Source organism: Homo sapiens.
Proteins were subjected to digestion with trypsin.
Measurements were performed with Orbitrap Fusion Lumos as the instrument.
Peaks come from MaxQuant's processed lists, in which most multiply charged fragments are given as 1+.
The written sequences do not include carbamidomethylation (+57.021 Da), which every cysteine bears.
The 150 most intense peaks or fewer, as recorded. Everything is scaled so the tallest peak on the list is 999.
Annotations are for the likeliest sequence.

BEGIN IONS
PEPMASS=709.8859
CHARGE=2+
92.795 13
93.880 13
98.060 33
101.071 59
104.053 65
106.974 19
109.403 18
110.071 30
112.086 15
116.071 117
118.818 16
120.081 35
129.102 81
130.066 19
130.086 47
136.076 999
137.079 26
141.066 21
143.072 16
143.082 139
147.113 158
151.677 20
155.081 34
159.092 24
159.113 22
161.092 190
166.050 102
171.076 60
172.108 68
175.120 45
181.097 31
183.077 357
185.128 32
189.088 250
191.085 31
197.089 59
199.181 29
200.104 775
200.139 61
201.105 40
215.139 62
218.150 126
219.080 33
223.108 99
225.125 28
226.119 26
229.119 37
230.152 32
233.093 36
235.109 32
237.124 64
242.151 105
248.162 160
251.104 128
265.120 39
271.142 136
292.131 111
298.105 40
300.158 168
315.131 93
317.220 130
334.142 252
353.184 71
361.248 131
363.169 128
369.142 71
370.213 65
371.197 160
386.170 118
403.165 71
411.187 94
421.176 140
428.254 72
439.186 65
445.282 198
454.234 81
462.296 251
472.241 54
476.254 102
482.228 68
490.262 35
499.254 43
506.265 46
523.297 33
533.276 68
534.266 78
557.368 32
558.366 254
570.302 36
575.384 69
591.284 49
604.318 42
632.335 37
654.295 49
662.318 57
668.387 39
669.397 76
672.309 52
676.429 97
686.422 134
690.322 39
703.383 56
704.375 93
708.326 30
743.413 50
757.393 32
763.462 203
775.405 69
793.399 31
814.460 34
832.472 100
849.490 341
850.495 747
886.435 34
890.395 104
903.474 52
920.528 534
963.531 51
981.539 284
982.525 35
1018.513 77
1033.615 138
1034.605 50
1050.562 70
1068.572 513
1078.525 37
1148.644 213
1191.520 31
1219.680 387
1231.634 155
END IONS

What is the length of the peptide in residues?
The peptide is 13 residues long.

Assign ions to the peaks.
147.113 = y1 +K | 218.150 = y2 +A | 317.220 = y3 +V | 445.282 = y4 +Q | 558.366 = y5 +L | 686.422 = y6 +Q | 849.490 = y7 +Y | 920.528 = y8 +A | 1033.615 = y9 +L | 1148.644 = y10 +D | 1219.680 = y11 +A | 200.104 = b2 +AQ | 271.142 = b3 +A | 386.170 = b4 +D | 499.254 = b5 +L | 570.302 = b6 +A | 129.102 = y1-18 | 130.086 = y1-17 | 200.139 = y2-18 | 428.254 = y4-17 | 669.397 = y6-17 | 832.472 = y7-17 | 183.077 = b2-17 | 369.142 = b4-17 | 482.228 = b5-17 | 172.108 = a2 | 185.128 = internal LA | 229.119 = internal DL | 235.109 = internal AY | 242.151 = internal QL | 292.131 = internal YQ | 300.158 = internal ADL | 315.131 = internal QAD | 363.169 = internal AYQ | 370.213 = internal QLQ | 371.197 = internal ADLA | 476.254 = internal LAYQ | 533.276 = internal YQLQ | 101.071 = imm Q | 136.076 = imm Y | 137.079 = imm Y+i | 201.105 = b2+i

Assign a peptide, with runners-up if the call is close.
AQADLAYQLQVAK
Confidence: 99%

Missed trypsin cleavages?
Zero.

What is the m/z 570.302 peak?
m/z 570.302 is identified as b6, representing the first 6 residues (AQADLA), charge 1+.

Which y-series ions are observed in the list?
y1, y2, y3, y4, y5, y6, y7, y8, y9, y10 and y11.

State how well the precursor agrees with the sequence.
The error is +0.5 ppm relative to the theoretical m/z of 709.8855.